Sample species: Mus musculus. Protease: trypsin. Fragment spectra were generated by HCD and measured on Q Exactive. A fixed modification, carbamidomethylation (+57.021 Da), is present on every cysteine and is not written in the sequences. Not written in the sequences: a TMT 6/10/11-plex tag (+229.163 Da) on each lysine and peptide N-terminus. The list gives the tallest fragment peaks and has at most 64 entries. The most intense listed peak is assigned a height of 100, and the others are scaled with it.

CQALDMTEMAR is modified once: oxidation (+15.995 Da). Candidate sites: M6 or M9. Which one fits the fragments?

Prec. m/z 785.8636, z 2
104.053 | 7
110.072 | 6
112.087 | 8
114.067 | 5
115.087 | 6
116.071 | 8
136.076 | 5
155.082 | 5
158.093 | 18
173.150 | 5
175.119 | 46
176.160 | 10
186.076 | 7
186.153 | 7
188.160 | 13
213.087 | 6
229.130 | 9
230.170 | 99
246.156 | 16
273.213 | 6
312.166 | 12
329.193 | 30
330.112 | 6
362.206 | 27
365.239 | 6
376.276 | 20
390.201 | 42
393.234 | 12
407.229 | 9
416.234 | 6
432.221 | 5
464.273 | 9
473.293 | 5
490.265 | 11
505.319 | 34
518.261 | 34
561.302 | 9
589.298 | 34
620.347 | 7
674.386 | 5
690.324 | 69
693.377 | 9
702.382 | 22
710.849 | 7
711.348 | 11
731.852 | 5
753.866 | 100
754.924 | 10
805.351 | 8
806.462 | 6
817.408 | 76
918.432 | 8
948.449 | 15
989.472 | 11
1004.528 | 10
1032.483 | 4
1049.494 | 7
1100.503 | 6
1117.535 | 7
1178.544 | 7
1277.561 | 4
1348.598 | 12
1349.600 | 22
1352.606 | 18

The ion evidence from b_6 at 948.449, b_7 at 1049.494 and b_8 at 1178.544 matches a modified M9 and not a modification on M6. The modification is located at M9, i.e. CQALDMTEM(ox)AR.

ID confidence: high, 99%
Fragment annotation: 175.119 (y_1 +R), 246.156 (y_2 +A), 390.201 (b_1 +C), 518.261 (b_2 +Q), 589.298 (b_3 +A), 702.382 (b_4 +L), 817.408 (b_5 +D), 948.449 (b_6 +M), 1049.494 (b_7 +T), 1178.544 (b_8 +E), 158.093 (y_1-NH3), 229.130 (y_2-NH3), 329.193 (y_3-CH4SO), 690.324 (y_6-CH4SO), 805.351 (y_7-CH4SO), 918.432 (y_8-CH4SO), 989.472 (y_9-CH4SO), 1117.535 (y_10-CH4SO), 362.206 (a_1), 490.265 (a_2), 561.302 (a_3), 674.386 (a_4), 753.866 (parent-CH4SO^2), 104.053 (imm(M)), 112.087 (imm(R-NH3)), 230.170 (tag ion)